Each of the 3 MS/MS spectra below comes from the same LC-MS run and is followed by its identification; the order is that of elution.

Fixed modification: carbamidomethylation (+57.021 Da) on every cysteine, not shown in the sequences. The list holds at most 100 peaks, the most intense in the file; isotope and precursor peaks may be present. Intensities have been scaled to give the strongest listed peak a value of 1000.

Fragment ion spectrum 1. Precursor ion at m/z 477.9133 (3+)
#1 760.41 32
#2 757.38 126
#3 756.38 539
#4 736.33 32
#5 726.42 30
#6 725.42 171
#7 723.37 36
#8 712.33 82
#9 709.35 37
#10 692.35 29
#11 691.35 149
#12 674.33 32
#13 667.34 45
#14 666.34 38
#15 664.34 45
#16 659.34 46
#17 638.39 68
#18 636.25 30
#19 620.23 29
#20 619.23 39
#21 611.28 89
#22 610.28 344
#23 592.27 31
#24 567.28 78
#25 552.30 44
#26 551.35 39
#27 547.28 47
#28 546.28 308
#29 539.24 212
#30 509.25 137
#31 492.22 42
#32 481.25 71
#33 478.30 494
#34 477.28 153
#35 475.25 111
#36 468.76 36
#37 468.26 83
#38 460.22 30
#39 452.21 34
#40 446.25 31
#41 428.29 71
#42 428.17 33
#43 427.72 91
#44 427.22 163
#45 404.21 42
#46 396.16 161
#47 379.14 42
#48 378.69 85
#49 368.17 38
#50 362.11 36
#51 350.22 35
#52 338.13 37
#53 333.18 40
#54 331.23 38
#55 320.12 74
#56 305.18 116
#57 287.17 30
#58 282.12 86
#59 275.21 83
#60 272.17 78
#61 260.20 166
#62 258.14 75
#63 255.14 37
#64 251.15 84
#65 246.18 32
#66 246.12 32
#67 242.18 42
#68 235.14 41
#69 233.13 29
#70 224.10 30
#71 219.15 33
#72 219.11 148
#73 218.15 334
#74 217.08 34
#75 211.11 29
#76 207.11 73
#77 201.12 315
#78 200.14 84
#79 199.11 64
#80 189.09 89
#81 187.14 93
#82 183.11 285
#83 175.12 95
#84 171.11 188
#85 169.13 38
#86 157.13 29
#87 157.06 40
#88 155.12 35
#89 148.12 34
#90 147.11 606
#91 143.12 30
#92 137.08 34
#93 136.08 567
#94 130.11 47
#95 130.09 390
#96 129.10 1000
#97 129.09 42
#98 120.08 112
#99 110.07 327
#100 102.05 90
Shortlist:
  NSGHIVTIASM[+15.9949]SAK (confidence 99%)
Mods: oxidation on M11
Monoisotopic mass: 1430.7188 Da
Precursor error: -0.5 ppm
Fragment annotation: [(147.11, "y1"), (218.15, "y2"), (305.18, "y3"), (452.21, "y4"), (539.24, "y5"), (610.28, "y6"), (723.37, "y7"), (659.34, "y13++"), (396.16, "b4"), (509.25, "b5"), (709.35, "b7"), (129.10, "y1-H2O"), (130.09, "y1-NH3"), (200.14, "y2-H2O"), (201.12, "y2-NH3"), (287.17, "y3-H2O"), (475.25, "y5-CH4SO"), (546.28, "y6-CH4SO"), (592.27, "y6-H2O"), (760.41, "y8-CH4SO"), (379.14, "b4-NH3"), (492.22, "b5-NH3"), (246.12, "b5-H2O++"), (691.35, "b7-H2O"), (368.17, "a4"), (481.25, "a5"), (282.12, "internal-SGH"), (350.22, "internal-HIV"), (110.07, "immonium H"), (130.11, "y1-H2O isotope"), (148.12, "y1 isotope"), (219.15, "y2 isotope"), (547.28, "y6-CH4SO isotope"), (611.28, "y6 isotope")]

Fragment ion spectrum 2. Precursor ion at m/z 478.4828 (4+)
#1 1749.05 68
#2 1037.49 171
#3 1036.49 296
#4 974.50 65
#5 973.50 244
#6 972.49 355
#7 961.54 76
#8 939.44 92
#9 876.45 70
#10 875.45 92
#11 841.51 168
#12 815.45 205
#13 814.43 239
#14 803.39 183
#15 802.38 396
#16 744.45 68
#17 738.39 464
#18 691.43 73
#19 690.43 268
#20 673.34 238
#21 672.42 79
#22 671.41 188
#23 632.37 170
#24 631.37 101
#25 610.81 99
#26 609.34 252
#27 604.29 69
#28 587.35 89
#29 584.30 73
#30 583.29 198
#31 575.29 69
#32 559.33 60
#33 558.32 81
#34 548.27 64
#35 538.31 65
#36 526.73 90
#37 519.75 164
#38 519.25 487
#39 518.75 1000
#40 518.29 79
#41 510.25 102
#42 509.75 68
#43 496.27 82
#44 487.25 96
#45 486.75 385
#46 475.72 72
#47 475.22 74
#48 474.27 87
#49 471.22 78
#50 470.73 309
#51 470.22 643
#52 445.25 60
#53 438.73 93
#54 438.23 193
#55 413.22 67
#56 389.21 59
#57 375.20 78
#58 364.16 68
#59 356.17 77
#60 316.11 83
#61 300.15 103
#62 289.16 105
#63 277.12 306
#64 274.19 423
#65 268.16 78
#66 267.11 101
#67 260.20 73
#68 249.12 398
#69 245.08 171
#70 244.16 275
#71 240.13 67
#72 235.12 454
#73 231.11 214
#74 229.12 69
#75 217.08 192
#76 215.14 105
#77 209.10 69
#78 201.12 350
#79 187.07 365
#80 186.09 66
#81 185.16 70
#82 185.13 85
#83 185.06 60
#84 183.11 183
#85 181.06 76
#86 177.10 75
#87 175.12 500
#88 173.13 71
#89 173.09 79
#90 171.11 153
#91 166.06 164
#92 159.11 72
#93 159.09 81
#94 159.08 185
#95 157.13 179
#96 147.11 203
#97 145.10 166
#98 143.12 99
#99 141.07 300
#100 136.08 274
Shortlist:
  ADEFEVALPHEIM[+15.9949]THR (confidence 99%)
Mods: oxidation on M13
Monoisotopic mass: 1909.8992 Da
Precursor error: +1.5 ppm
Organism: Mytilus edulis
Fragment annotation: [(175.12, "y1"), (413.22, "y3"), (673.34, "y5"), (802.38, "y6"), (939.44, "y7"), (470.22, "y7++"), (1036.49, "y8"), (518.75, "y8++"), (575.29, "y9++"), (610.81, "y10++"), (187.07, "b2"), (316.11, "b3"), (609.34, "y5-CH4SO"), (738.39, "y6-CH4SO"), (438.23, "y7-CH4SO++"), (972.49, "y8-CH4SO"), (486.75, "y8-CH4SO++"), (509.75, "y8-H2O++"), (510.25, "y8-NH3++"), (159.08, "a2"), (300.15, "internal-EVA"), (364.16, "internal-PHE"), (438.73, "y7-CH4SO++ isotope"), (470.73, "y7++ isotope"), (487.25, "y8-CH4SO++ isotope"), (519.25, "y8++ isotope"), (519.75, "y8++ 2nd isotope"), (973.50, "y8-CH4SO isotope"), (974.50, "y8-CH4SO 2nd isotope"), (1037.49, "y8 isotope")]

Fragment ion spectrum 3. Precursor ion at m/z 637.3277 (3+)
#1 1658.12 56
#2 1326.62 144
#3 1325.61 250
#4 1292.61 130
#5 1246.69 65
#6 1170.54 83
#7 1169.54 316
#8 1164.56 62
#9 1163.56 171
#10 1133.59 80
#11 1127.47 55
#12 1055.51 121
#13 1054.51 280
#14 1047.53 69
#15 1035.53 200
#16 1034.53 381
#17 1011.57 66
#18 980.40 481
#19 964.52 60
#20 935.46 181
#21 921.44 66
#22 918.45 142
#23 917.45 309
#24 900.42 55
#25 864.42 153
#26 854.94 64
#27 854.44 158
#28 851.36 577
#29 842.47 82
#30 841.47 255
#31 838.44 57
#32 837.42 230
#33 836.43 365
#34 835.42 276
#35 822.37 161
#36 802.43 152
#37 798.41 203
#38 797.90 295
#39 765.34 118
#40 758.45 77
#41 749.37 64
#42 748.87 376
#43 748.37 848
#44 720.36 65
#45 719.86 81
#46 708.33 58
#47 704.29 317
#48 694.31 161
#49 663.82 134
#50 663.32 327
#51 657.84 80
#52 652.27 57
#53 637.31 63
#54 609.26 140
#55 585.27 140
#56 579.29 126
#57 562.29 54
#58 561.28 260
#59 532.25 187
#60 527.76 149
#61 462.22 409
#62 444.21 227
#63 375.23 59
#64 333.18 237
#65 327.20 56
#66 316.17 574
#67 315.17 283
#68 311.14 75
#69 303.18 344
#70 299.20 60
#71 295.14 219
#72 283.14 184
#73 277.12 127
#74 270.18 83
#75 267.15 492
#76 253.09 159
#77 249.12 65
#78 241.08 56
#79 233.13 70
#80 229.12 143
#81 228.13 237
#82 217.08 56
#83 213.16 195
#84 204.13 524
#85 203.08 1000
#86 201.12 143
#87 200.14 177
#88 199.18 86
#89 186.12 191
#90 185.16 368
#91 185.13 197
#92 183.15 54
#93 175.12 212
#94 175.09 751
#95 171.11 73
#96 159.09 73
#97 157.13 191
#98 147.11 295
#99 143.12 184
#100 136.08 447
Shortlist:
  MALVGLGVDHDQLVEEGK (confidence 99%)
Mods: none
Monoisotopic mass: 1908.9615 Da
Precursor error: -0.1 ppm
Organism: Mytilus edulis
Fragment annotation: [(147.11, "y1"), (204.13, "y2"), (333.18, "y3"), (462.22, "y4"), (561.28, "y5"), (802.43, "y7"), (917.45, "y8"), (1054.51, "y9"), (527.76, "y9++"), (1169.54, "y10"), (585.27, "y10++"), (1325.61, "y12"), (663.32, "y12++"), (719.86, "y13++"), (748.37, "y14++"), (797.90, "y15++"), (854.44, "y16++"), (203.08, "b2"), (316.17, "b3"), (186.12, "y2-H2O"), (315.17, "y3-H2O"), (444.21, "y4-H2O"), (900.42, "y8-NH3"), (838.44, "b9-H2O"), (175.09, "a2"), (143.12, "internal-GL-CO"), (157.13, "internal-AL-CO"), (171.11, "internal-GL"), (185.13, "internal-AL"), (185.16, "internal-LV-CO"), (201.12, "internal-VE-CO"), (213.16, "internal-LV"), (228.13, "internal-GLG"), (229.12, "internal-VE"), (253.09, "internal-DH"), (270.18, "internal-LVG"), (327.20, "internal-VGLG"), (562.29, "y5 isotope"), (663.82, "y12++ isotope"), (720.36, "y13++ isotope"), (748.87, "y14++ isotope"), (798.41, "y15++ isotope"), (918.45, "y8 isotope"), (1055.51, "y9 isotope"), (1170.54, "y10 isotope"), (1326.62, "y12 isotope")]

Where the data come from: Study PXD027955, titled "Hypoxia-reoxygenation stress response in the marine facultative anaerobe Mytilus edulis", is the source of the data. The sample was prepared from Mytilus edulis. The study tests how isolated mitochondria of the blue mussel respond to acute hypoxia-reoxygenation stress (10 min anoxia then 15 min reoxygenation) compared with normoxic controls. Enriched mitochondrial phosphoproteins were analysed by label-free LC-MS/MS in five biological replicates per condition. Sample conditions: material: digestive gland mitochondria; extract: phosphoprotein enrichment; treatment: normoxic control. Protease used: trypsin. Measurements were performed with Q Exactive as the instrument.